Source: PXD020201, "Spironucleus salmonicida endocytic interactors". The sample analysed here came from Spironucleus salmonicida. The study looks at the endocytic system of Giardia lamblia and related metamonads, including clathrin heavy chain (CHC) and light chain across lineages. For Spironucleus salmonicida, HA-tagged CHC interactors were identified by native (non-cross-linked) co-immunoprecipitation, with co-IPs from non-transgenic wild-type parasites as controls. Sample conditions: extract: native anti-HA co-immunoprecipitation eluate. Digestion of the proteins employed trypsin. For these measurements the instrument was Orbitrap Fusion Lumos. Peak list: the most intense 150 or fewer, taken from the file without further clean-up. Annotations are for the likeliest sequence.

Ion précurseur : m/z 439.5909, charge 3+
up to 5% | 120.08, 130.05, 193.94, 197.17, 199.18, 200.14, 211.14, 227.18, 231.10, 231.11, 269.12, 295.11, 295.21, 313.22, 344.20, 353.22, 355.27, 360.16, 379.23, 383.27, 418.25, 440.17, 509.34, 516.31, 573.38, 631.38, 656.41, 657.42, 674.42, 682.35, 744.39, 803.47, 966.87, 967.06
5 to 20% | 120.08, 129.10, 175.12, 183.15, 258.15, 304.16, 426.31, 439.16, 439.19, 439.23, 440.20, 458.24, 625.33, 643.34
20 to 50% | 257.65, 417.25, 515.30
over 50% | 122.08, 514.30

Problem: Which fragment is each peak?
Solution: y1 (175.12), y2 (304.16), y3 (417.25), y4 (514.30), y4²⁺ (257.65), y5 (643.34), y6 (744.39), b2 (200.14), b3 (313.22), b4 (426.31), b5 (573.38), b6 (674.42), b7 (803.47), y5-H2O (625.33), b3-H2O (295.21), b6-H2O (656.41), internal PI-CO (183.15), internal IL-CO (199.18), internal PI (211.14), internal IL (227.18), internal TE (231.10), internal KIL (355.27), imm. F (120.08), y4²⁺ iso1 (258.15), y3 iso1 (418.25), y4 iso1 (515.30), y4 iso2 (516.31), b6-H2O iso1 (657.42)

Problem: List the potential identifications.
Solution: AKILFTEPIER (near certain, 99%)

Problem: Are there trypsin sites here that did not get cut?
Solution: No cut occurred after K2, so the count is 1.

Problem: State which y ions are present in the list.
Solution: y1, y2, y3, y4, y5 and y6.

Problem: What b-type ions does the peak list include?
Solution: b2, b3, b4, b5, b6 and b7.

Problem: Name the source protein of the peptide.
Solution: Uncharacterized protein (SS50377_15104, V6LW95), residues 314 to 324.